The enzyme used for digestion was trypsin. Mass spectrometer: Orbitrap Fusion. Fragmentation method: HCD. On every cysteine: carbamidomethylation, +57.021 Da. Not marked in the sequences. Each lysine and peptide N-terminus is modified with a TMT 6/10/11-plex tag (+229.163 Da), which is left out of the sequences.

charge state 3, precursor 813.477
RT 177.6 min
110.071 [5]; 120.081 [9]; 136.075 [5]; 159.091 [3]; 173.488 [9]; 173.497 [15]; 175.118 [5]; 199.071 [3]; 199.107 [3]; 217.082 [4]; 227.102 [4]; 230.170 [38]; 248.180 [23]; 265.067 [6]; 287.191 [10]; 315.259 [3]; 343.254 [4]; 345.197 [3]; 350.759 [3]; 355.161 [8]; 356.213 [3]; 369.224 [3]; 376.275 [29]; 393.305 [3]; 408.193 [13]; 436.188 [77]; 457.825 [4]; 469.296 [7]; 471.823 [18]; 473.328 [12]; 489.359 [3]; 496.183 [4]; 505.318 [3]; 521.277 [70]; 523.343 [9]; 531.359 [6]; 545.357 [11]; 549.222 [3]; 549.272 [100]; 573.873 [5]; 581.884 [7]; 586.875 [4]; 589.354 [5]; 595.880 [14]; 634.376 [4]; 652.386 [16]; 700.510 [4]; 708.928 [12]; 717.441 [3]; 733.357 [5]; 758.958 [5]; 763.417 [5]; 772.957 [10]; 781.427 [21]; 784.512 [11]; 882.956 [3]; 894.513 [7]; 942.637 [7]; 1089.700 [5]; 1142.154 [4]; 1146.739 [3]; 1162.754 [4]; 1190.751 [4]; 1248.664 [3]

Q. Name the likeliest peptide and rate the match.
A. IKIEFTPEQIEEFK
Match confidence: high

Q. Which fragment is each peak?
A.
ion	m/z
imm F	120.081
tag ion	230.170
a1	315.259
b1	343.254
b2(2+)	350.759
int(PEQ)	355.161
y1	376.275
b4(2+)	471.823
y2	523.343
b5(2+)	545.357
b6-18(2+)	586.875
b6(2+)	595.880
y3-18	634.376
y3	652.386
b2	700.510
b8(2+)	708.928
y4-18	763.417
b9(2+)	772.957
y4	781.427
y5	894.513
b4	942.637
b5	1089.700
a6	1162.754
b6	1190.751
y8	1248.664

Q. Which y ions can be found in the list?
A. y1, y2, y3, y4, y5 and y8.